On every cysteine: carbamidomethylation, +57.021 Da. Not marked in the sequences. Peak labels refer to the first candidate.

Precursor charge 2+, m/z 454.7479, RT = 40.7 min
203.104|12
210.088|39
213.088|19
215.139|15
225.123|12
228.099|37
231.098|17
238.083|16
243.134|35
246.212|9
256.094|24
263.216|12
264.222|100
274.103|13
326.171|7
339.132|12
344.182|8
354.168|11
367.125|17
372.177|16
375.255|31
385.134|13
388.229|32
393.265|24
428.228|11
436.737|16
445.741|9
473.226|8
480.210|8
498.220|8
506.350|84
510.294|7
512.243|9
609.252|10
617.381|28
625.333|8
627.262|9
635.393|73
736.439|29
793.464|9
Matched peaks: 264.222 [y2] | 393.265 [y3] | 506.350 [y4] | 635.393 [y5] | 736.439 [y6] | 793.464 [y7] | 274.103 [b3] | 246.212 [y2-H2O] | 375.255 [y3-H2O] | 617.381 [y5-H2O] | 388.229 [y7-H2O^2] | 256.094 [b3-H2O] | 385.134 [b4-H2O] | 498.220 [b5-H2O] | 627.262 [b6-H2O] | 445.741 [precursor-H2O^2] | 203.104 [int. TE-CO] | 213.088 [int. TE-H2O] | 215.139 [int. EL-CO] | 225.123 [int. EL-H2O] | 231.098 [int. TE] | 243.134 [int. EL] | 326.171 [int. TEL-H2O] | 344.182 [int. TEL] | 354.168 [int. ELE-H2O] | 372.177 [int. ELE] | 473.226 [int. TELE]
Best candidate: DGTELELK(+4.03)
Conf.: firm, 99%
Not ruled out: n/a
Modified residues: a SILAC label on K8 | Molecular formula: C38H61[2H]4N9O16 | Error: +1.3 ppm | Bonds covered: 6 of 7 | Protein: Delta(14)-sterol reductase LBR (LBR, Q14739) | Species: Homo sapiens | Precursor neutral mass: 907.481 Da | Order not fixed by the main ion series: L7-K8

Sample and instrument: The biological material was derived from Homo sapiens. Conditions of this sample: strain: Jurkat (CD22BBz CAR clone) co-incubated with NALM6; material: cells; time: 15 min co-incubation; extract: phosphopeptides (TiO2 and Fe-NTA enrichment); fraction: high pH fraction 6. Protein digestion was performed with trypsin. Mass spectrometer Q Exactive HF-X, fragmentation HCD.